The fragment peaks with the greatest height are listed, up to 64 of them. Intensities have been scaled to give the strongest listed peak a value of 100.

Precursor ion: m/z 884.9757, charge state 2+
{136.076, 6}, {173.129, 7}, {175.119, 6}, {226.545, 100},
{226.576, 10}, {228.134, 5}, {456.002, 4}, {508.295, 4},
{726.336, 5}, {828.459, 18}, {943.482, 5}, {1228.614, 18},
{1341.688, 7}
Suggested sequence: SIINLGEVDPVQELSR - 90%
PTMs: none
Elemental formula: C76H129N21O27
Precursor error: +0.1 ppm
From protein: MIF4G domain-containing protein (FOMPIDRAFT_1116698, S8FY88)
Measured neutral mass: 1767.937 Da
Residues the ladder does not order: S1-N4, G6-V8, P10-S15
Ion assignments:
175.12 → y1+ +R
828.46 → y7+
943.48 → y8+ +D
1228.61 → y11+ +GEV
1341.69 → y12+ +L
173.13 → a2+

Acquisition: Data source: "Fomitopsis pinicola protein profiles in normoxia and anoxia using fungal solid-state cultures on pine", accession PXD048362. The sample was taken from Fomitopsis pinicola. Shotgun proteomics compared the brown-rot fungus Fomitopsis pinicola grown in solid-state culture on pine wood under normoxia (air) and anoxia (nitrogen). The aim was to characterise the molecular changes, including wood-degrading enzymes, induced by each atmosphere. Digestion enzyme: trypsin. The mass spectrometer used for acquisition was Orbitrap Exploris 480.